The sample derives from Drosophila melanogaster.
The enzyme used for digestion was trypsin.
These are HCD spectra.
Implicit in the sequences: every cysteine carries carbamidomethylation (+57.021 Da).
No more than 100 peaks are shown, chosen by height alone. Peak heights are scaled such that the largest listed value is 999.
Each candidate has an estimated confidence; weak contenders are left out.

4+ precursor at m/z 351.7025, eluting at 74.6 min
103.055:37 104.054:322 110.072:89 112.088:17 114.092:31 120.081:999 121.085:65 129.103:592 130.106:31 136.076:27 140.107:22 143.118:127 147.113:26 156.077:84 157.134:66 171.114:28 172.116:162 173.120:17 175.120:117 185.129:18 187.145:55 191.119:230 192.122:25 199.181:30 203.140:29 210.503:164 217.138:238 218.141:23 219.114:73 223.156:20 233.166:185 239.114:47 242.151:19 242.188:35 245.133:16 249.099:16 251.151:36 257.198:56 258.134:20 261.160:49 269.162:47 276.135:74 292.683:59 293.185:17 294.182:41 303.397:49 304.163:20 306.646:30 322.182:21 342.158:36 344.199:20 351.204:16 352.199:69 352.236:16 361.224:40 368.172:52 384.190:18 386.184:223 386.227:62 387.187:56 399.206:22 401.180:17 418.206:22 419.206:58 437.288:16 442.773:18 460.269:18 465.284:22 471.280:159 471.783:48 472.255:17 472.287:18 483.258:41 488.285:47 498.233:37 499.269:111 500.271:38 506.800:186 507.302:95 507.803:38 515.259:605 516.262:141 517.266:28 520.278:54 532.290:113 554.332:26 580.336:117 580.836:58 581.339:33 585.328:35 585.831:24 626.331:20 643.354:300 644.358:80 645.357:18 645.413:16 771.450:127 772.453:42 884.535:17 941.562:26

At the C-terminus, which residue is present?
R, arginine.

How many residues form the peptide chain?
Its length is 12 residues.

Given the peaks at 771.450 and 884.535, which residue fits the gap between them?
The difference is 113.085, which corresponds to leucine or isoleucine (L/I), residue mass 113.084.

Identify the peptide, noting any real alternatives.
MIFAGLKKPNER - firm, 99%

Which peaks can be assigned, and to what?
175.120 -> y1, 304.163 -> y2, 418.206 -> y3, 515.259 -> y4, 258.134 -> y4++, 643.354 -> y5, 322.182 -> y5++, 771.450 -> y6, 386.227 -> y6++, 884.535 -> y7, 442.773 -> y7++, 941.562 -> y8, 471.280 -> y8++, 506.800 -> y9++, 580.336 -> y10++, 245.133 -> b2, 401.180 -> y3-NH3, 498.233 -> y4-NH3, 626.331 -> y5-NH3, 217.138 -> a2, 143.118 -> internal GL-CO, 171.114 -> internal GL, 191.119 -> internal FA-CO, 219.114 -> internal FA, 233.166 -> internal IF-CO, 242.151 -> internal AGL, 242.188 -> internal LK, 257.198 -> internal KK, 261.160 -> internal IF, 276.135 -> internal FAG, 104.054 -> Imm-M, 112.088 -> Imm-R-NH3, 120.081 -> Imm-F, 121.085 -> Imm-F isotope, 192.122 -> internal FA-CO isotope, 218.141 -> a2 isotope, 471.783 -> y8++ isotope, 472.287 -> y8++ 2nd isotope, 507.302 -> y9++ isotope, 507.803 -> y9++ 2nd isotope, 516.262 -> y4 isotope, 517.266 -> y4 2nd isotope, 580.836 -> y10++ isotope, 581.339 -> y10++ 2nd isotope, 644.358 -> y5 isotope, 645.357 -> y5 2nd isotope, 772.453 -> y6 isotope

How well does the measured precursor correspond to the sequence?
The calculated m/z equals 351.7011; accordingly, the error equals +3.8 ppm.

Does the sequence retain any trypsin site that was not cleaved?
1, on the C-terminal side of K7.

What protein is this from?
Cytochrome c-2 (Cyt-c-p, P84029), residues 85 to 96.

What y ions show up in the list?
y1, y2, y3, y4, y5, y6, y7, y8, y9 and y10.